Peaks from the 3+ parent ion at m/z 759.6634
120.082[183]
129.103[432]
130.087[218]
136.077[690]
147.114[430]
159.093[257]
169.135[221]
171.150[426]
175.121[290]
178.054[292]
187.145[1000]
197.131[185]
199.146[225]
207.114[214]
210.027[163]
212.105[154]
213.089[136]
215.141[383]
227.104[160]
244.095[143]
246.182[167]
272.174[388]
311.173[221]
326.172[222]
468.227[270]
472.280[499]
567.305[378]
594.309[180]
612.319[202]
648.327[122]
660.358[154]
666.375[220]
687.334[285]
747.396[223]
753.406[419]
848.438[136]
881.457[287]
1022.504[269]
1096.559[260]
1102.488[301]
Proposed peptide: QPTWVPDSEAPNC[+57.0215]M[+15.9949]NC[+57.0215]QVK
Estimated confidence: 60%
Also possible: something unlisted 40%
Interpreted peaks:
- y1-H2O, 129.103
- y1-NH3, 130.087
- y1, 147.114
- imm(W), 159.093
- y2, 246.182
- b5-H2O, 594.309
- b5, 612.319

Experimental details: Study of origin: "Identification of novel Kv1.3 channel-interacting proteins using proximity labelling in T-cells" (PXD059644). The origin of the sample is Homo sapiens. Sample details: strain: Jurkat clone E6-1; material: cells; medium: RPMI-1640 with 10% FBS. The protein sample was treated with trypsin for digestion. The peptides were measured on Q Exactive. The peak lists were processed by MaxQuant, which moves fragments of known charge to their 1+ m/z.